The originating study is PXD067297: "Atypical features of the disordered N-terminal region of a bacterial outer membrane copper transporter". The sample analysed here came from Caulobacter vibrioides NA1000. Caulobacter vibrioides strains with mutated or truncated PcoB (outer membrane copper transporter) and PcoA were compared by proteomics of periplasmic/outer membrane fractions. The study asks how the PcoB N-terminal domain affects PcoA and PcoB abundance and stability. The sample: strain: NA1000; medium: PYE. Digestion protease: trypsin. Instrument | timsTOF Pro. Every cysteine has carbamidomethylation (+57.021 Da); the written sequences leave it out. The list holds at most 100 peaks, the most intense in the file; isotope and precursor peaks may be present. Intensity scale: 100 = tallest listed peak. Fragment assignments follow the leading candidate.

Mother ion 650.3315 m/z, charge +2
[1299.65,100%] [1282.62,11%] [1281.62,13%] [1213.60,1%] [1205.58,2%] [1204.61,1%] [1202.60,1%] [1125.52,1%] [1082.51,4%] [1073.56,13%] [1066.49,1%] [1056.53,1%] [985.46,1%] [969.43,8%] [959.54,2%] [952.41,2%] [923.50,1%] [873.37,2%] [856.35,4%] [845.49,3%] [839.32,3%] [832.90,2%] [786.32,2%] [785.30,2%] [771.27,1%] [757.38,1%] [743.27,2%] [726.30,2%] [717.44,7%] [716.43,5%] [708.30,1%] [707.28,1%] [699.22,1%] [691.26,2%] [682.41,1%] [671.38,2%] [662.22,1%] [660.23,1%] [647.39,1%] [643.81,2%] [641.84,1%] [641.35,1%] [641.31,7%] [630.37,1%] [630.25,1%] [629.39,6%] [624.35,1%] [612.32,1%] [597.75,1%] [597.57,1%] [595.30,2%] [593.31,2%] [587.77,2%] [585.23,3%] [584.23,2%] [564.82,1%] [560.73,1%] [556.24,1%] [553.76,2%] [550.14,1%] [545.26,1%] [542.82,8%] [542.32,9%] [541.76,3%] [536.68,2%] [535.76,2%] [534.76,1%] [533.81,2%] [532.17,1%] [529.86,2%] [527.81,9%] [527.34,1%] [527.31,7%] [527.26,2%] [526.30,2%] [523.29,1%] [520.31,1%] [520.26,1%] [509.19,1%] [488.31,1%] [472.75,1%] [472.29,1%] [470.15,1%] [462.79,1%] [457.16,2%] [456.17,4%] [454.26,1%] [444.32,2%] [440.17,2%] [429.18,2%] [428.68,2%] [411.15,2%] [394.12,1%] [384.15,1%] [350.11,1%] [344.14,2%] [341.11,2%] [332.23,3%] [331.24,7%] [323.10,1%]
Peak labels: 331.24 y3 +LAK, 444.32 y4 +I, 629.39 y6 +NA, 716.43 y7 +S, 1073.56 y10 +DNQ, 1202.60 y11 +E, 456.17 b4, 584.23 b5 +Q, 785.30 b7 +SN, 856.35 b8 +A, 969.43 b9 +I, 1082.51 b10 +L, 1056.53 y10-NH3, 839.32 b8-NH3, 952.41 b9-NH3, 641.31 precursor-H2O++, 1299.65 precursor
Hits:
#1 PEDNQSNAILAK - 99%
Theoretical neutral mass: 1298.6466 Da
Precursor error: +1.4 ppm
Matched intensity: 49%
Taxon: Caulobacter vibrioides
Measured neutral mass: 1298.648 Da